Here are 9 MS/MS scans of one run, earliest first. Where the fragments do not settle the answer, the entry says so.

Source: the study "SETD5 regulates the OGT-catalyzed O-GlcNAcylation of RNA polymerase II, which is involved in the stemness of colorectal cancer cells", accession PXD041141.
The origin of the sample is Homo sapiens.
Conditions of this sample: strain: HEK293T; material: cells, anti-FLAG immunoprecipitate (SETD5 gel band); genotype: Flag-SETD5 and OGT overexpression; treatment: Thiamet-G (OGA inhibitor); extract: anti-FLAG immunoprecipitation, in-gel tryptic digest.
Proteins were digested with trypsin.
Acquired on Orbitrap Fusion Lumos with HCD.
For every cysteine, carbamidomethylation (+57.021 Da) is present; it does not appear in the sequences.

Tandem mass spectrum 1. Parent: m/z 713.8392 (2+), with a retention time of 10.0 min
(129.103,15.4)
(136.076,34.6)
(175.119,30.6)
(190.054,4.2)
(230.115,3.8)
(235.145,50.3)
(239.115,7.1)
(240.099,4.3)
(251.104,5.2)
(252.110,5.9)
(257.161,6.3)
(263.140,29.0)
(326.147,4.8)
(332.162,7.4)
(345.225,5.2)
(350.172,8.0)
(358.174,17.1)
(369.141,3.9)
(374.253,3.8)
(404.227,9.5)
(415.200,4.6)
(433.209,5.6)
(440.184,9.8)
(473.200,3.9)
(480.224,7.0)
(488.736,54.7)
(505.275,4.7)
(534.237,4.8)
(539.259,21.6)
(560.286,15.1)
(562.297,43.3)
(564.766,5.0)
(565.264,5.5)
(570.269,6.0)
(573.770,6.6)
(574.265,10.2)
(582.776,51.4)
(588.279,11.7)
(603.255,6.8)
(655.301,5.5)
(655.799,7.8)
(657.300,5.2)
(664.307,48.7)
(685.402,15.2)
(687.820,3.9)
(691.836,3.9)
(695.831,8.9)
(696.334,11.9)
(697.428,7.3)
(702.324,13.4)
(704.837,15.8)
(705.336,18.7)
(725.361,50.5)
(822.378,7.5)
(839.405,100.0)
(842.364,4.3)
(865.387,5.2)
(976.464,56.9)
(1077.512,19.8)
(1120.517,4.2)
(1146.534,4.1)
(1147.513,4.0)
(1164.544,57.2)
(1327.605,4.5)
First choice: VYSTHNYGTTQR
Probability correct: 99%
Theoretical neutral mass: 1425.6637 Da | Protein: Histone-lysine N-methyltransferase SETD5 (SETD5, Q9C0A6) | Peptide ends: one end was not made by the enzyme
Fragment ions:
- 175.119: y1 +R
- 404.227: y3 +TQ
- 505.275: y4 +T
- 562.297: y5 +G
- 725.361: y6 +Y
- 839.405: y7 +N
- 976.464: y8 +H
- 488.736: y8++
- 1077.512: y9 +T
- 539.259: y9++
- 1164.544: y10 +S
- 582.776: y10++
- 1327.605: y11 +Y
- 664.307: y11++
- 263.140: b2 +VY
- 350.172: b3 +S
- 588.279: b5 +TH
- 702.324: b6 +N
- 865.387: b7 +Y
- 822.378: y7-NH3
- 480.224: y8-NH3++
- 1146.534: y10-H2O
- 1147.513: y10-NH3
- 573.770: y10-H2O++
- 574.265: y10-NH3++
- 655.301: y11-H2O++
- 655.799: y11-NH3++
- 332.162: b3-H2O
- 433.209: b4-H2O
- 570.269: b5-H2O
- 235.145: a2
- 560.286: a5
- 704.837: parent-H2O++
- 230.115: TQ internal
- 239.115: TH internal
- 251.104: YS internal
- 252.110: HN internal
- 326.147: STH internal
- 136.076: imm Y
- 705.336: parent-H2O++ 13C

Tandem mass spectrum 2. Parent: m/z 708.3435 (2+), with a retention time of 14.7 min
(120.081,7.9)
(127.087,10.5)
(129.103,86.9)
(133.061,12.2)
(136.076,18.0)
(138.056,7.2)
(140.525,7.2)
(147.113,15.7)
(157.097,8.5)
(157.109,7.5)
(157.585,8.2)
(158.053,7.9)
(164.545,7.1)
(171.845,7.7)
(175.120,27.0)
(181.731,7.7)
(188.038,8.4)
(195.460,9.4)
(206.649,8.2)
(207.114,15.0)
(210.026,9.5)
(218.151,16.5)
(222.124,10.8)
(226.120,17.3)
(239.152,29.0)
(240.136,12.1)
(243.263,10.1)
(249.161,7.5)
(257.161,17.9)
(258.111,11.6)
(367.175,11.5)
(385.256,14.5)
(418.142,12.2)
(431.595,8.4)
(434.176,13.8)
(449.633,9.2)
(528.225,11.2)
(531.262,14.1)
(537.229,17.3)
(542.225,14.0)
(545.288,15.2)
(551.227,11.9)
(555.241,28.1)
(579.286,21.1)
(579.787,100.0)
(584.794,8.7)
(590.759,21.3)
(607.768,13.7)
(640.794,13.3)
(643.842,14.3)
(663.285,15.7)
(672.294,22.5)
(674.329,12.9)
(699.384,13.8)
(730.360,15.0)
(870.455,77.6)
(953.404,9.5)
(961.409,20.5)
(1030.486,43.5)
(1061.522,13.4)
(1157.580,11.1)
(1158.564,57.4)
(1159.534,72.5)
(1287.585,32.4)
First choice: KQECPVECPLR
Probability correct: 99%
Theoretical neutral mass: 1414.6697 Da | Protein: Histone-lysine N-methyltransferase SETD5 (SETD5, Q9C0A6) | Peptide ends: one end was not made by the enzyme
Fragment ions:
- 175.120: y1 +R
- 385.256: y3 +PL
- 545.288: y4 +C
- 674.329: y5 +E
- 870.455: y7 +PV
- 1030.486: y8 +C
- 1159.534: y9 +E
- 1287.585: y10 +Q
- 257.161: b2 +KQ
- 157.109: y1-H2O
- 239.152: b2-H2O
- 240.136: b2-NH3
- 528.225: b4-H2O
- 418.142: QEC internal

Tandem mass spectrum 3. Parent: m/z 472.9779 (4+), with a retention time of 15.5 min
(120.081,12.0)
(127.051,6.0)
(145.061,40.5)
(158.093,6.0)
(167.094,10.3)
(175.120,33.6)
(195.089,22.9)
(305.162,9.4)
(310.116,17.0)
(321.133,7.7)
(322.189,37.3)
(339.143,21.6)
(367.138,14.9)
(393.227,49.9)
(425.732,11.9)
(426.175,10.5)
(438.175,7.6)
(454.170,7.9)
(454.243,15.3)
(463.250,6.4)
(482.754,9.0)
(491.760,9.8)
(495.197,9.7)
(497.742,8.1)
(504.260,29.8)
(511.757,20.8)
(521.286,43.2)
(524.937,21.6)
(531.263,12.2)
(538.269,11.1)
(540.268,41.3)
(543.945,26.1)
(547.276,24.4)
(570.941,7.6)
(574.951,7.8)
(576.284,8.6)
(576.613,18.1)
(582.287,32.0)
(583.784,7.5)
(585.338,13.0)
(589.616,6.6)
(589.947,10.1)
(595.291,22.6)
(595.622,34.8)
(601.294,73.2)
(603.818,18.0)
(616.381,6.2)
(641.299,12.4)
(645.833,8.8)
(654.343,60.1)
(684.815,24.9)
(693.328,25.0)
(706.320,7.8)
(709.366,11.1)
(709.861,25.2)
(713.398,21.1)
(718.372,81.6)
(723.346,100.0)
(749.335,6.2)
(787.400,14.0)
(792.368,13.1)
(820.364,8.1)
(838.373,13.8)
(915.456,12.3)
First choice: SGDGHQTLVRN(+0.98)SDQAFR
Probability correct: 99%
Theoretical neutral mass: 1887.8824 Da | Protein: Histone-lysine N-methyltransferase SETD5 (SETD5, Q9C0A6)
Fragment ions:
- 175.120: y1 +R
- 322.189: y2 +F
- 393.227: y3 +A
- 521.286: y4 +Q
- 723.346: y6 +SD
- 838.373: y7 +N(+0.98)
- 497.742: y8++ +R
- 547.276: y9++ +V
- 603.818: y10++ +L
- 654.343: y11++ +T
- 718.372: y12++ +Q
- 524.937: y13+++ +H
- 543.945: y14+++ +G
- 582.287: y15+++ +D
- 601.294: y16+++ +G
- 145.061: b2 +SG
- 454.170: b5 +DGH
- 583.784: b11++
- 684.815: b13++ +SD
- 158.093: y1-NH3
- 305.162: y2-NH3
- 504.260: y4-NH3
- 706.320: y6-NH3
- 820.364: y7-H2O
- 538.269: y9-H2O++
- 645.833: y11-NH3++
- 709.366: y12-H2O++
- 709.861: y12-NH3++
- 127.051: b2-H2O
- 426.175: a5
- 167.094: GH-CO internal
- 195.089: GH internal
- 310.116: DGH internal
- 367.138: GDGH internal
- 438.175: DGHQ internal
- 120.081: imm F

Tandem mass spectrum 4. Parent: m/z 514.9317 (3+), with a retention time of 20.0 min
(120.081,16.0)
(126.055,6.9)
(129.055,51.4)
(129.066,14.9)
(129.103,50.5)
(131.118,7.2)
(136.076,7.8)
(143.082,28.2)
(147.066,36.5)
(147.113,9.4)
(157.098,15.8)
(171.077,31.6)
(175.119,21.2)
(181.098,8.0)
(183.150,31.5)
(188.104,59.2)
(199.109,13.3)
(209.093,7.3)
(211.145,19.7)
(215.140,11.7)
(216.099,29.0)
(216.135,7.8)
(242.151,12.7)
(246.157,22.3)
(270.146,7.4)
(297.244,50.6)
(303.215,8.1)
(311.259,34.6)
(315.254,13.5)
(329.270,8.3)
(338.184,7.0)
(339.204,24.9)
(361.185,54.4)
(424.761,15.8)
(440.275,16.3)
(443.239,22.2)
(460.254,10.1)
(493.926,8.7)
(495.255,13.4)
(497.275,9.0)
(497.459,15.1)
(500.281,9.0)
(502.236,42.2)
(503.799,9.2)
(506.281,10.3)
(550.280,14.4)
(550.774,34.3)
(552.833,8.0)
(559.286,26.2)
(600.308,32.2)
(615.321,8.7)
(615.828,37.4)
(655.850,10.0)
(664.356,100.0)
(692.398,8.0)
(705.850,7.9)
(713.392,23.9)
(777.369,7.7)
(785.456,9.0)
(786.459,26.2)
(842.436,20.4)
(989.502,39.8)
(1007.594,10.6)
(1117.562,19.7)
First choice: NTPLQFELCHRK
Probability correct: 99%
Theoretical neutral mass: 1541.7773 Da | Protein: Histone-lysine N-methyltransferase SETD5 (SETD5, Q9C0A6) | Peptide ends: one end was not made by the enzyme
Fragment ions:
- 147.113: y1 +K
- 303.215: y2 +R
- 440.275: y3 +H
- 600.308: y4 +C
- 713.392: y5 +L
- 842.436: y6 +E
- 989.502: y7 +F
- 495.255: y7++
- 1117.562: y8 +Q
- 559.286: y8++
- 615.828: y9++ +L
- 664.356: y10++ +P
- 443.239: y10+++
- 216.099: b2 +NT
- 129.103: y1-H2O
- 550.280: y8-H2O++
- 550.774: y8-NH3++
- 188.104: a2
- 339.204: PLQ internal
- 615.321: PLQFE internal
- 120.081: imm F

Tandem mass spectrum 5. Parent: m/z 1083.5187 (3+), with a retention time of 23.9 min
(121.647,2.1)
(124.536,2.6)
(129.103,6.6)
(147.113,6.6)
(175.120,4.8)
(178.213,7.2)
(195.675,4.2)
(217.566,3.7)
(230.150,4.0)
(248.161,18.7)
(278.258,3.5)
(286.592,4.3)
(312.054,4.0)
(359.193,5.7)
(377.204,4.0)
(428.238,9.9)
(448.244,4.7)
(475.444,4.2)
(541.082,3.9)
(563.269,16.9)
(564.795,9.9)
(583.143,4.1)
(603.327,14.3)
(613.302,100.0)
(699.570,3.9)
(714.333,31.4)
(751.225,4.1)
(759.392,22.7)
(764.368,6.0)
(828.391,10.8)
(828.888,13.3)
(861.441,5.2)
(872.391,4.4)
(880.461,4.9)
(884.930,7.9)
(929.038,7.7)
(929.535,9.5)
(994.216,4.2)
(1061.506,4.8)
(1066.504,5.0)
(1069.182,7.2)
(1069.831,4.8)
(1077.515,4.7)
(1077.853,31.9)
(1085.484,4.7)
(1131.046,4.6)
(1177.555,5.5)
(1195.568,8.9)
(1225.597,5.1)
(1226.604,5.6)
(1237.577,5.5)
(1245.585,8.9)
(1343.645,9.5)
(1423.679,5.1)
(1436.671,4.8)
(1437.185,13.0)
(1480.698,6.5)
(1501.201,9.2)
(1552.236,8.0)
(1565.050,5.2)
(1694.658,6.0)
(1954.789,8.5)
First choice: RRDQPLEQSN(+0.98)SDVEITTTTSETPVGEETK
Probability correct: 90%
Theoretical neutral mass: 3247.5328 Da | Protein: Histone-lysine N-methyltransferase SETD5 (SETD5, Q9C0A6)
Fragment ions:
- 147.113: y1 +K
- 248.161: y2 +T
- 377.204: y3 +E
- 563.269: y5 +GE
- 759.392: y7 +PV
- 1177.555: y11
- 1480.698: y14 +TTT
- 428.238: b3 +RRD
- 448.244: b7++
- 1225.597: b10 +QSN(+0.98)
- 613.302: b10++
- 714.333: b12++ +SD
- 828.391: b14++ +VE
- 884.930: b15++ +I
- 1245.585: b22++
- 1343.645: b24++ +PV
- 1436.671: b26++ +GE
- 1501.201: b27++ +E
- 129.103: y1-H2O
- 230.150: y2-H2O
- 359.193: y3-H2O
- 1077.515: parent-H2O+++
- 1077.853: parent-NH3+++
- 828.888: b14++ 13C
- 1226.604: b10 13C

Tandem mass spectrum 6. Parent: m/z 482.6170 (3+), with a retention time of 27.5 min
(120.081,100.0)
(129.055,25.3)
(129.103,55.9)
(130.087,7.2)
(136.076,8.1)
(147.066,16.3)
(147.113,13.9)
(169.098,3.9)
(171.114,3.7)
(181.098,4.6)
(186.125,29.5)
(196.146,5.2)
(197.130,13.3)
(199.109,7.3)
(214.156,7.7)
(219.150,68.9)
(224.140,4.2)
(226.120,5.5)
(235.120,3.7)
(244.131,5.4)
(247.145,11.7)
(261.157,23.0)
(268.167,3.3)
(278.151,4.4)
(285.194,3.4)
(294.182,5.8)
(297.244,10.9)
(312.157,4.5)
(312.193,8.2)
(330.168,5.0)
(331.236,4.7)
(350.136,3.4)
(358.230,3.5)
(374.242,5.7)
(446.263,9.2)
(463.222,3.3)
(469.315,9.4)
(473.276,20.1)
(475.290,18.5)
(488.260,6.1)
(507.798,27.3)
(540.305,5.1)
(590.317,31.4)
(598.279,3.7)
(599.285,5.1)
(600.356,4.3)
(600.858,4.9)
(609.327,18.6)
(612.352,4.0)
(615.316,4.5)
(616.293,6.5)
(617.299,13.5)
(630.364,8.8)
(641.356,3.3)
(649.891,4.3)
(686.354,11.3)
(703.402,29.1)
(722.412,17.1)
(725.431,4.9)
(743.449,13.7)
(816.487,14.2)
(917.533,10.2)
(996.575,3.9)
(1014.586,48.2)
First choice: FVGKPTILDTINK
Probability correct: 99%
Theoretical neutral mass: 1444.8290 Da | Protein: Histone-lysine N-methyltransferase SETD5 (SETD5, Q9C0A6) | Peptide ends: one end was not made by the enzyme
Fragment ions:
- 147.113: y1 +K
- 261.157: y2 +N
- 374.242: y3 +I
- 475.290: y4 +T
- 590.317: y5 +D
- 703.402: y6 +L
- 816.487: y7 +I
- 917.533: y8 +T
- 1014.586: y9 +P
- 507.798: y9++
- 600.356: y11++ +GK
- 649.891: y12++ +V
- 247.145: b2 +FV
- 630.364: b6
- 743.449: b7 +I
- 129.103: y1-H2O
- 130.087: y1-NH3
- 244.131: y2-NH3
- 996.575: y9-H2O
- 612.352: b6-H2O
- 219.150: a2
- 171.114: PT-CO internal
- 181.098: PT-H2O internal
- 186.125: GK internal
- 199.109: PT internal
- 285.194: VGK internal
- 294.182: PTI-H2O internal
- 312.157: LDT-H2O internal
- 312.193: PTI internal
- 330.168: LDT internal
- 540.305: PTILD internal
- 641.356: PTILDT internal
- 120.081: imm F
- 600.858: y11++ 13C

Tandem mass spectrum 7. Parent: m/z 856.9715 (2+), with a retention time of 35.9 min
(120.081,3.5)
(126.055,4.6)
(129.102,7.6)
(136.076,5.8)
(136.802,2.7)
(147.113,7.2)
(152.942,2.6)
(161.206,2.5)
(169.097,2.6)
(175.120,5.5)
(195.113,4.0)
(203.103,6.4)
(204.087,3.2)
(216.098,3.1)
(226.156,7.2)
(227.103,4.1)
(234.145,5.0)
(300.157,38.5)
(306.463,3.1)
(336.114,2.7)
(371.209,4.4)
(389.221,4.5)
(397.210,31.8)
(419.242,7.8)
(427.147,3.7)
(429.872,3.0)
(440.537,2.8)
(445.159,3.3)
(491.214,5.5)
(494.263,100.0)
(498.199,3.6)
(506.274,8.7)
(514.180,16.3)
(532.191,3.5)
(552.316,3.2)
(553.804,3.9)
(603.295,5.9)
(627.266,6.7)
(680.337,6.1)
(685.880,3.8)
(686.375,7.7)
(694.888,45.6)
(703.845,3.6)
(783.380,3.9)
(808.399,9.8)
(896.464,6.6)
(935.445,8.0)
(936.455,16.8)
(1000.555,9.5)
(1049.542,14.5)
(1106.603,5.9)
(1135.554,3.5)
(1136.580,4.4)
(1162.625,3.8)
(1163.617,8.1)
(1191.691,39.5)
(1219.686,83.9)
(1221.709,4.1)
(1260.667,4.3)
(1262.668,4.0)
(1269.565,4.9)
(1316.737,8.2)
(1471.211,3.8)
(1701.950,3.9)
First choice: RNPNATELPLLPPPPS
Probability correct: 90%
Theoretical neutral mass: 1711.9257 Da | Protein: Histone-lysine N-methyltransferase SETD5 (SETD5, Q9C0A6) | Peptide ends: one end was not made by the enzyme
Fragment ions:
- 203.103: y2 +PS
- 300.157: y3 +P
- 397.210: y4 +P
- 494.263: y5 +P
- 783.380: b7
- 896.464: b8 +L
- 1106.603: b10 +PL
- 553.804: b10++
- 1219.686: b11 +L
- 1316.737: b12 +P
- 1191.691: a11
- 195.113: PP internal
- 389.221: PPPP internal

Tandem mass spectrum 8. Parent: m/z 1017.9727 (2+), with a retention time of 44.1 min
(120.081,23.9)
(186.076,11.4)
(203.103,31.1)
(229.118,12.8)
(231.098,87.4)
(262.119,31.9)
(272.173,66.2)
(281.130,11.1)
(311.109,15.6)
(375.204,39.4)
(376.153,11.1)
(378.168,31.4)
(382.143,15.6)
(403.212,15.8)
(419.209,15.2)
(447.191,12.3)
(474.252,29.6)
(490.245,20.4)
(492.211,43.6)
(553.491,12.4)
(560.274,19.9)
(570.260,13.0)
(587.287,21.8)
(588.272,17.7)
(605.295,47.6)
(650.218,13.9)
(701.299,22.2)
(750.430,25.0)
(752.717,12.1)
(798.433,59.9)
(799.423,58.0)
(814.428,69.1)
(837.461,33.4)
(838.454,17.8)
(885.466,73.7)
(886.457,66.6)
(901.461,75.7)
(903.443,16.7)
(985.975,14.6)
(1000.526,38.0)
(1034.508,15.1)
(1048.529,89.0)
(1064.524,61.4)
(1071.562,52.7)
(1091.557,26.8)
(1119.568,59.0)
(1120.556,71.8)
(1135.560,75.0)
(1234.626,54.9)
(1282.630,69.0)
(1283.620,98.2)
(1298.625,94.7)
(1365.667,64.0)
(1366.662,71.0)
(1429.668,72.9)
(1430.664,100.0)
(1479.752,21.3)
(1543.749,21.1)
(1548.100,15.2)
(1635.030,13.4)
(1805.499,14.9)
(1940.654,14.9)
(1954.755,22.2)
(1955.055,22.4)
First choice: TEFNLM(+15.99)YAYSPLNAMPR via the M+1 peak
Probability correct: 80%
Fragment ions:
- 272.173: y2 +PR
- 403.212: y3 +M
- 474.252: y4 +A
- 798.433: y7 +PLN
- 885.466: y8 +S
- 1048.529: y9 +Y
- 1119.568: y10 +A
- 1282.630: y11 +Y
- 1429.668: y12 +M(+15.99)
- 231.098: b2 +TE
- 378.168: b3 +F
- 492.211: b4 +N
- 605.295: b5 +L
- 1365.667: y12-CH4SO
- 587.287: b5-H2O
- 588.272: b5-NH3
- 203.103: a2
- 375.204: FNL internal
- 382.143: M(+15.99)YA internal
- 120.081: imm F
- 1366.662: y12-CH4SO 13C
- 1430.664: y12 13C

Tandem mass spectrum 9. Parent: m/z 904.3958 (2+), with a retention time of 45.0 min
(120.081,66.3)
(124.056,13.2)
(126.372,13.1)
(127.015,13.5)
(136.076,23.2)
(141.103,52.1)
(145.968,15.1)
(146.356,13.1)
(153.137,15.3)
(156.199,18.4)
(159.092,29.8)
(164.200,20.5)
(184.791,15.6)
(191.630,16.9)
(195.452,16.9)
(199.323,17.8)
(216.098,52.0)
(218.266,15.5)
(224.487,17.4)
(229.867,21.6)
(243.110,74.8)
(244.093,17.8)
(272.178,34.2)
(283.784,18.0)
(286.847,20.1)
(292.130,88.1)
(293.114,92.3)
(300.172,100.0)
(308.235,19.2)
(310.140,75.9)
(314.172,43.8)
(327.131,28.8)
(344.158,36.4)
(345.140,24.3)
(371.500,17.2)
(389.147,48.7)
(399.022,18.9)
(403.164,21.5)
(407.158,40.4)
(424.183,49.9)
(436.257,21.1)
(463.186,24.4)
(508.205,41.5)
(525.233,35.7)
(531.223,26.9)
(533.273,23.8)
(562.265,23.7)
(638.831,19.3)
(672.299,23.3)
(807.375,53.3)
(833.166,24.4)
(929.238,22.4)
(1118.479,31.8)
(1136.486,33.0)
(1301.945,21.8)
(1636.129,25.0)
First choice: LWTDQYEEAFTNQY
Probability correct: 90%
Theoretical neutral mass: 1806.7737 Da | Protein: Histone-lysine N-methyltransferase SETD5 (SETD5, Q9C0A6) | Peptide ends: one end was not made by the enzyme
Fragment ions:
- 310.140: y2 +QY
- 424.183: y3 +N
- 525.233: y4 +T
- 672.299: y5 +F
- 300.172: b2 +LW
- 807.375: b6
- 1136.486: b9 +EEA
- 292.130: y2-H2O
- 293.114: y2-NH3
- 407.158: y3-NH3
- 508.205: y4-NH3
- 1118.479: b9-H2O
- 272.178: a2
- 216.098: TN internal
- 243.110: NQ internal
- 244.093: DQ internal
- 327.131: TDQ-H2O internal
- 344.158: TNQ internal
- 345.140: TDQ internal
- 403.164: WTD internal
- 531.223: WTDQ internal
- 120.081: imm F
- 136.076: imm Y
- 159.092: imm W